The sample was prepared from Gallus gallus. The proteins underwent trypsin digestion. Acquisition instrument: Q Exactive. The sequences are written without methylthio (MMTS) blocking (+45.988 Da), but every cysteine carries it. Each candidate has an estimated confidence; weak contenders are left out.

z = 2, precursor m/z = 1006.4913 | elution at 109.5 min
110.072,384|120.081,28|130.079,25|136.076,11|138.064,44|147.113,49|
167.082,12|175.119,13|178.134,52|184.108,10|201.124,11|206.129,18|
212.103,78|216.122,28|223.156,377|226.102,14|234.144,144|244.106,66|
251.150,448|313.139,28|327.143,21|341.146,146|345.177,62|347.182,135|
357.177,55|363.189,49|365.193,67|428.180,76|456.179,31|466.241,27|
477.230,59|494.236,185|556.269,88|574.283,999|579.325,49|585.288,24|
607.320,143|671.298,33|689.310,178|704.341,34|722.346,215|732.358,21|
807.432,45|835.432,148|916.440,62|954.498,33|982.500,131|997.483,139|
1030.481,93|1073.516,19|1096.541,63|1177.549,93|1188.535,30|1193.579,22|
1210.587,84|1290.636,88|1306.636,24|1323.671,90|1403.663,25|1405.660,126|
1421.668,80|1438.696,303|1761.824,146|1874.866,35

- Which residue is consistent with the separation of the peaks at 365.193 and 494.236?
  gap=129.043; residue=glutamate (E); residue mass=129.043

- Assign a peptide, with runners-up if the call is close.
  HLNEIDLFNNIDPNESK (very strong, 99%)

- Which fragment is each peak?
  y1 at 147.11; y2 at 234.14; y3 at 363.19; y4 at 477.23; y5 at 574.28; y6 at 689.31; y8 at 916.44; y9 at 1030.48; y10 at 1177.55; y11 at 1290.64; y12 at 1405.66; y15 at 1761.82; b2 at 251.15; b3 at 365.19; b4 at 494.24; b5 at 607.32; b6 at 722.35; b7 at 835.43; b8 at 982.50; b9 at 1096.54; b10 at 1210.59; b11 at 1323.67; b12 at 1438.70; y3-H2O at 345.18; y5-H2O at 556.27; y6-H2O at 671.30; b3-H2O at 347.18; b6-H2O at 704.34; b11-NH3 at 1306.64; b12-NH3 at 1421.67; a2 at 223.16; a4 at 466.24; a5 at 579.33; a7 at 807.43; precursor-H2O 2+ at 997.48; int. PN-CO at 184.11; int. PN at 212.10; int. PNE at 341.15; int. LNE at 357.18; int. PNES at 428.18; immonium H at 110.07; immonium F at 120.08

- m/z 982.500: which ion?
  At m/z 982.500: b8, corresponding to the first 8 residues (HLNEIDLF), charge 1+.

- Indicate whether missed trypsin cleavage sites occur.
  No missed sites.